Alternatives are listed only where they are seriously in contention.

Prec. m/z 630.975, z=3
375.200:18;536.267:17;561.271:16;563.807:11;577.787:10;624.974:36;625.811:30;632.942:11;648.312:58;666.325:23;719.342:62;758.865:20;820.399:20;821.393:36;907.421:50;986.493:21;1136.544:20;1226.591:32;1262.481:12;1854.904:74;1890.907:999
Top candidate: RHEAFEK[hydroxyisobutyryl]STASWAER
Match confidence: highly likely, 85%
Elemental formula: C82H123N25O27
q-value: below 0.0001
Protein's organism: Mus musculus
Order not fixed by the main ion series: R1-F5, E6-K7, S11-W12, A13-R15
Fragment annotation:
y3: 375.200
b8++: 536.267
b9-H2O++: 577.787
precursor-H2O+++: 624.974
y10++: 625.811
y5: 648.312
y6: 719.342
b12++: 758.865
y7: 820.399
y8: 907.421
b10-NH3: 1226.591
precursor: 1890.907

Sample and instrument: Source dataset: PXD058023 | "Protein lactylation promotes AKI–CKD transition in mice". Source organism: Mus musculus. Experimental condition: material: kidney. The proteins had been digested by trypsin. For these measurements the instrument was timsTOF Pro. Fragment m/z values are singly charged equivalents where a charge could be assigned, and as recorded otherwise.